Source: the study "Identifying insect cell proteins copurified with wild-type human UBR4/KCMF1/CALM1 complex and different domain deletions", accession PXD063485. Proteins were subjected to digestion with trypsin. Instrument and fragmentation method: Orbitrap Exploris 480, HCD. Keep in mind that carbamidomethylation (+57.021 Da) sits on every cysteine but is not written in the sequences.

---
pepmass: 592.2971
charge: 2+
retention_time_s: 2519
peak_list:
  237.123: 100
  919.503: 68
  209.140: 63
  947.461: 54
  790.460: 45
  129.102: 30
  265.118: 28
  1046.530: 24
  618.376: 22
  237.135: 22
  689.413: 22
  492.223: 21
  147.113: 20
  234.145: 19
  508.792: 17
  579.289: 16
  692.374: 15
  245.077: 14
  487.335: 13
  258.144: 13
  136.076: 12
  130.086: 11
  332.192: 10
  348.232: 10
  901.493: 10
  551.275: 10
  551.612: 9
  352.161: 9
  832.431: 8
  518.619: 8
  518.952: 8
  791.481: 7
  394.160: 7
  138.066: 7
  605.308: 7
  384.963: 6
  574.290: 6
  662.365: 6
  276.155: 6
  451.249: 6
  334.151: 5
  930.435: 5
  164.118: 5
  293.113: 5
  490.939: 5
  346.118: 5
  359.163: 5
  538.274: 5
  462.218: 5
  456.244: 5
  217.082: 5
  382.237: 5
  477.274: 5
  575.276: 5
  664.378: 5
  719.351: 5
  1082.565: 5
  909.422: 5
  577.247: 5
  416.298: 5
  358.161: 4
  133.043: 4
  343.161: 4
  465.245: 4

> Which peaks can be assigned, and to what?
147.11 = y1; 332.19 = y3; 492.22 = y4; 605.31 = y5; 719.35 = y6; 832.43 = y7; 947.46 = y8; 1046.53 = y9; 237.14 = b2; 352.16 = b3; 465.25 = b4; 579.29 = b5; 692.37 = b6; 909.42 = b8; 129.10 = y1-H2O; 130.09 = y1-NH3; 258.14 = y2-NH3; 930.44 = y8-NH3; 334.15 = b3-H2O; 209.14 = a2; 664.38 = a6; 343.16 = int. DLN; 346.12 = int. CGQ; 456.24 = int. DLNI; 133.04 = immonium C(cam)

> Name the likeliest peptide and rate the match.
HVDLNICGQK (prob. 0.99)

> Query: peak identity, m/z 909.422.
m/z 909.422, ion b8, the first 8 residues (HVDLNICG), charge 1+.

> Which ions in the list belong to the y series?
y1, y3, y4, y5, y6, y7, y8 and y9.

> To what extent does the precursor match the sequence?
The calculated m/z is 592.2980, so the error is -1.6 ppm.

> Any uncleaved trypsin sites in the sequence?
It has none.